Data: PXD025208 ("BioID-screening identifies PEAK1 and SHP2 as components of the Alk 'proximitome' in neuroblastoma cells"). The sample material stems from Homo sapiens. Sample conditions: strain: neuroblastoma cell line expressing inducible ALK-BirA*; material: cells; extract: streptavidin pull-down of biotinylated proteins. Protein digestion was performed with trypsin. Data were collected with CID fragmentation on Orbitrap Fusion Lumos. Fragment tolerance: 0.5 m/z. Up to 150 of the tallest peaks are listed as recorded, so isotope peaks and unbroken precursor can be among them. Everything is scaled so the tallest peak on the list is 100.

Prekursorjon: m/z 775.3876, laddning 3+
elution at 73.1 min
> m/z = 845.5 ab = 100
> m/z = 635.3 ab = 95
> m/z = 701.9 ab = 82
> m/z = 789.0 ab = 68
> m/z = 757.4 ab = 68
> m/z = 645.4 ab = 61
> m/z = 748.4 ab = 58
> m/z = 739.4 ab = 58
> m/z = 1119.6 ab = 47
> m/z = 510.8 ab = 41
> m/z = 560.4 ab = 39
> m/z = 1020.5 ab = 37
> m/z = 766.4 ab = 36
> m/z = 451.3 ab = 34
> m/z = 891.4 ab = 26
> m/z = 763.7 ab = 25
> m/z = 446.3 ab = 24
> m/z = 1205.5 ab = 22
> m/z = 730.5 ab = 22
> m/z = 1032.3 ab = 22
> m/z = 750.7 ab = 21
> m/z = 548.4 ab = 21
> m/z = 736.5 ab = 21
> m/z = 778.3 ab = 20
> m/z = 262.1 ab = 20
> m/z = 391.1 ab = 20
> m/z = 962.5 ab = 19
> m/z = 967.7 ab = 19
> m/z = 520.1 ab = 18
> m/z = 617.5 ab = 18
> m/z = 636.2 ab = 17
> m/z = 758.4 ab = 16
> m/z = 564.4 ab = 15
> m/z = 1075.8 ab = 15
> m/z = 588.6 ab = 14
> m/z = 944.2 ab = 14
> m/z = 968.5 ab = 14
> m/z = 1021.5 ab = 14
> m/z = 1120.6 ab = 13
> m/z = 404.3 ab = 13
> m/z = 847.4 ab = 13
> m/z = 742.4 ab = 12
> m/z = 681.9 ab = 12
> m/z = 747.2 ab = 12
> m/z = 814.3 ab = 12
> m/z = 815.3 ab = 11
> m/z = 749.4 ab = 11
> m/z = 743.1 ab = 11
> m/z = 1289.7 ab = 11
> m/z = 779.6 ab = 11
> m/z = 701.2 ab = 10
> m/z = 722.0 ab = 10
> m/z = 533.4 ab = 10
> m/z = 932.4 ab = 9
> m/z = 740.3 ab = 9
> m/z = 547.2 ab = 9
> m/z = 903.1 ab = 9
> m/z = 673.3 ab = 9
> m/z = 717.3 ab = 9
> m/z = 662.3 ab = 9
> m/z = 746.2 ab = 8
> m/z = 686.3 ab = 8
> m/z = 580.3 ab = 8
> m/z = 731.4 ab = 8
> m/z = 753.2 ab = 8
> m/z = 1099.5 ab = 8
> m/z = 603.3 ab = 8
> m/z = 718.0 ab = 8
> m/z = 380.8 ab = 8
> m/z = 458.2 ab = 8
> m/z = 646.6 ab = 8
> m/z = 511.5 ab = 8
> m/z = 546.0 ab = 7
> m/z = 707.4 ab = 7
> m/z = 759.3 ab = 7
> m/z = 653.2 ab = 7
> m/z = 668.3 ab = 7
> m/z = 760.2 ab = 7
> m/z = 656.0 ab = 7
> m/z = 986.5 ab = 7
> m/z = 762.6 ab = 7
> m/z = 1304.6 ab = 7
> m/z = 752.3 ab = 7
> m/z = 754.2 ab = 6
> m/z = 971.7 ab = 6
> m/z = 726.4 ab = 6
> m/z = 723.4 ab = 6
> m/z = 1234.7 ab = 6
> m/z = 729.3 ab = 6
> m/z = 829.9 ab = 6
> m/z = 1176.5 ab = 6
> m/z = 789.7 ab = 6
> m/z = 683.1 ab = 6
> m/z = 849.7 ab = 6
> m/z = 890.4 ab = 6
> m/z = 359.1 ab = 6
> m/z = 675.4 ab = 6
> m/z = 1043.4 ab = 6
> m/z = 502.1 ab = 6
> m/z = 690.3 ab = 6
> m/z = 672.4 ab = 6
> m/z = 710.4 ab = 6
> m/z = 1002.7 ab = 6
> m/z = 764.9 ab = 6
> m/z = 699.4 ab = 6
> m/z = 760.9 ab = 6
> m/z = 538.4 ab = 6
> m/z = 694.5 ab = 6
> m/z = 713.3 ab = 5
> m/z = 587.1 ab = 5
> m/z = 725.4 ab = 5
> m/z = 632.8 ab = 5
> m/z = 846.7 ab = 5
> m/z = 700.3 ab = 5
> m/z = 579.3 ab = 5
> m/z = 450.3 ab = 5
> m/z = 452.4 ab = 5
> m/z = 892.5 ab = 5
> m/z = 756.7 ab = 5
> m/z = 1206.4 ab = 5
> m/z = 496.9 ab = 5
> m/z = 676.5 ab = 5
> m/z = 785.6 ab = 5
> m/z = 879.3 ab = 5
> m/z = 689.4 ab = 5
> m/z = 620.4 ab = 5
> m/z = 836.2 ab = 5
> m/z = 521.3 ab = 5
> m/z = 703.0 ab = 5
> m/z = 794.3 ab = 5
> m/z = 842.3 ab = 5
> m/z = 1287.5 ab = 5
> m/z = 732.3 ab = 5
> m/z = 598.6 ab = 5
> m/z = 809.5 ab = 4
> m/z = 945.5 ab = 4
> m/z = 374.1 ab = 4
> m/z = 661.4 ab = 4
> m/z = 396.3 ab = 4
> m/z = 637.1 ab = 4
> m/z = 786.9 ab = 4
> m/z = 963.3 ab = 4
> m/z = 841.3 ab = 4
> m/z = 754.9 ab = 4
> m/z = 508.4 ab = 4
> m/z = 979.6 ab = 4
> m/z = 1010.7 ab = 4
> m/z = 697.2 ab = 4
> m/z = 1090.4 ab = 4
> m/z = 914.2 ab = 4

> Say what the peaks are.
262.1 is y2 | 391.1 is y3 | 520.1 is y4 | 635.3 is y5 | 748.4 is y6 | 847.4 is y7 | 962.5 is y8 | 1090.4 is y9 | 1205.5 is y10 | 1304.6 is y11 | 717.3 is y12++ | 404.3 is b1 | 533.4 is b2 | 620.4 is b3 | 707.4 is b4 | 778.3 is b5 | 891.4 is b6 | 1020.5 is b7 | 510.8 is b7++ | 1119.6 is b8 | 560.4 is b8++ | 681.9 is b10++ | 739.4 is b11++ | 789.0 is b12++ | 845.5 is b13++ | 903.1 is b14++ | 967.7 is b15++ | 1032.3 is b16++ | 1075.8 is b17++ | 730.5 is b11-H2O++ | 521.3 is y4 M+1 | 636.2 is y5 M+1 | 749.4 is y6 M+1 | 892.5 is b6 M+1 | 963.3 is y8 M+1 | 1021.5 is b7 M+1 | 1120.6 is b8 M+1 | 1206.4 is y10 M+1

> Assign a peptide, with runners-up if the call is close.
(+304.21)-VESSALEVDQDVLDEESR
Certainty: near certain
Competing matches: none